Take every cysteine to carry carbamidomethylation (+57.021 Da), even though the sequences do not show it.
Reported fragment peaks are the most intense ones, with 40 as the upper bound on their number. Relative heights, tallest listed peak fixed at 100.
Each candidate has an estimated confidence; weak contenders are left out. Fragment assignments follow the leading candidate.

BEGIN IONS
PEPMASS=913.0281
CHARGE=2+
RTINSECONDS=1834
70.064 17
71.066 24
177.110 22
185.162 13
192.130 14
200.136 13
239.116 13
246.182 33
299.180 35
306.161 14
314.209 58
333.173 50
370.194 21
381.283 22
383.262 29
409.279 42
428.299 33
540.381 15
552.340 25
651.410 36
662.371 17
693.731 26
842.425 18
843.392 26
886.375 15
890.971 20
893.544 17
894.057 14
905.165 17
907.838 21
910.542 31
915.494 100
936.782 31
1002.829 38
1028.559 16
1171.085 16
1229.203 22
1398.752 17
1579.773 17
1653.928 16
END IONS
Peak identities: 333.173 (y3+); 915.494 (y9+); 1398.752 (y13+); 314.209 (b3+); 540.381 (b5+); 409.279 (b4-H2O+); 651.410 (b6-H2O+); 893.544 (b8-NH3+); 185.162 (a2+); 70.064 (imm. P)
Assignment: VLTILEQLPGMVVVADK - probable, 90%
Modifications: none | Molecular formula: C83H145N19O24S | Theoretical neutral mass: 1824.0431 Da | Error: -0.8 ppm | Explained intensity: 36% | Bond coverage: 5 of 16 | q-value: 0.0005 | Measured neutral mass: 1824.042 Da

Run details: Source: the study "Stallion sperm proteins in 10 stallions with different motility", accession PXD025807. The sample was prepared from Equus caballus. Sample conditions: material: spermatozoa; method: reversed-phase UHPLC, positive ESI, Q-TOF, auto MS/MS, label-free. The peptides come from proteins digested with trypsin. Ions fragmented via CID.